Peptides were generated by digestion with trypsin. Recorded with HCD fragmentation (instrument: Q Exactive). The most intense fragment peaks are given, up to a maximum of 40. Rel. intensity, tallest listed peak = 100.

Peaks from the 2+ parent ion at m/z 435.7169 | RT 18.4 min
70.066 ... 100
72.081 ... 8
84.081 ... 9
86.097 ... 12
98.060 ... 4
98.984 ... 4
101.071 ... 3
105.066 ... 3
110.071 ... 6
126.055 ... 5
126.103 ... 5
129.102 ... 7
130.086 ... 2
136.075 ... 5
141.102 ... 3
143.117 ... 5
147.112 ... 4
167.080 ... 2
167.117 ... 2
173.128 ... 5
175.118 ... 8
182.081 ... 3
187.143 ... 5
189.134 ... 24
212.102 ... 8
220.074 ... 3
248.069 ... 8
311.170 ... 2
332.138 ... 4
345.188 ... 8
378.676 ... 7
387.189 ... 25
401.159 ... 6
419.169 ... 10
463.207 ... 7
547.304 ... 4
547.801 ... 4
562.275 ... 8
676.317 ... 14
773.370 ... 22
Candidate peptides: {"PPNVC[+57.0215]QR": "99%"}
PTMs: carbamidomethylation on C5 | Precursor mass error: +1.7 ppm | Explained intensity: 57% | Specificity: one end was not made by the enzyme
Fragment matches: 175.118: y1, 463.207: y3, 562.275: y4, 676.317: y5, 773.370: y6, 387.189: y6++, 378.676: y6-NH3++, 167.117: a2, 212.102: internal-PN, 311.170: internal-PNV, 70.066: P immonium, 72.081: V immonium, 101.071: Q immonium